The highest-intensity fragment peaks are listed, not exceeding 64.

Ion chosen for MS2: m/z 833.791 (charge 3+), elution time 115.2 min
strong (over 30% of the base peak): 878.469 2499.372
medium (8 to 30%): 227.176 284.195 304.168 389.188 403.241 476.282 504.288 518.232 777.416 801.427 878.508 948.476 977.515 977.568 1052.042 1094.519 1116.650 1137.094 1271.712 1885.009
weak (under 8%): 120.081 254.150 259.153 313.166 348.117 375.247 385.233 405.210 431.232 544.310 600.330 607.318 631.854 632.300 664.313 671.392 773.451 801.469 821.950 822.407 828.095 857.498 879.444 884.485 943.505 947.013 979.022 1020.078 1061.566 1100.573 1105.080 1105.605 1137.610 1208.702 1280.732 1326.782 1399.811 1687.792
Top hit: ILGLM[+15.9949]AELNEKPLIM[+15.9949]ALSNPTAK [0.90]
Elemental formula: C110H191N27O34S2 | Calculated mass: 2498.3488 Da | Organism: Fasciola hepatica | Residues whose order the peaks leave open: E7-L8, N9-E10, P12-L13, M15-K23
Peak labels: 227.18 [b(2)], 284.20 [b(3)], 544.31 [b(5)], 821.95 [y(15)^2+], 884.49 [y(9)-CH4SO], 948.48 [y(9)], 1052.04 [y(19)^2+], 1061.57 [y(10)], 1100.57 [b(10)], 1137.09 [y(21)^2+], 1271.71 [y(12)], 1399.81 [y(13)], 1885.01 [y(17)]

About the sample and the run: This sample is of Fasciola hepatica origin. Recorded for this sample: material: extracellular vesicles from excretory-secretory products; time: adult stage, 5 h culture; extract: gravity flow dialysis isolation. Digestion protease: trypsin.